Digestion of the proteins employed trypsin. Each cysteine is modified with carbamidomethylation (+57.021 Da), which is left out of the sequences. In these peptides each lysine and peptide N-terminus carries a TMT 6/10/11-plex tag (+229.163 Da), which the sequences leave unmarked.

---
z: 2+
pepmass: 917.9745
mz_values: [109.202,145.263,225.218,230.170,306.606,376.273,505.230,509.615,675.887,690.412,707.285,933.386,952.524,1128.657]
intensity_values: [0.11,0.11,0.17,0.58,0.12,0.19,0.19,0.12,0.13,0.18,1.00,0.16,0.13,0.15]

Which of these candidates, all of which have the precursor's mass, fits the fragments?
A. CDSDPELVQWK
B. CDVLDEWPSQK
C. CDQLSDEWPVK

Answer: A
Matched ions (b and y): 6 for A, 2 for B and 2 for C.

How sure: 99%
Identified fragments: 707.285 (b4); 230.170 (tag ion); 376.273 (y1); 505.230 (b2); 690.412 (y3); 933.386 (b6); 1128.657 (y7)